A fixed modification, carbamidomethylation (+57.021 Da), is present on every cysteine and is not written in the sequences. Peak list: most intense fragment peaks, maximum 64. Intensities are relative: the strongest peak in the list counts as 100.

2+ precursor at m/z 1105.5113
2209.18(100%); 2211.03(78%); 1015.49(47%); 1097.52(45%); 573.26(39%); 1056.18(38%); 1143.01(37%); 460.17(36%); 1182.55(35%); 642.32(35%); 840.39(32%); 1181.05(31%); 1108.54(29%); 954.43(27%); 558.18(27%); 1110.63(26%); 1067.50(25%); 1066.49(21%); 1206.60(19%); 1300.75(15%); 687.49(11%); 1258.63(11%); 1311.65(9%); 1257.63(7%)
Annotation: b9 1015.49, b5 573.26, b4 460.17, y9 isotope 1067.50, y9 1066.49, b11 isotope 1258.63, b11 1257.63
Rank 1: TNDELISELELNSDNNFSR (90%)
Molecular formula: C91H144N26O38 | Calculated mass: 2209.0135 Da | Matched intensity: 24% | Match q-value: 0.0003 | Protein match: 3-oxoacyl-[acyl-carrier-protein] synthase-1 (SAMN05444388_101859, A0A1M5HH28) | Position in protein: 55-73

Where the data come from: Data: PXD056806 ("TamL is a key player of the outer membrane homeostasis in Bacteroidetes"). Taxon: Flavobacterium johnsoniae. Protein cleavage by trypsin. Instrument for these spectra: timsTOF Pro.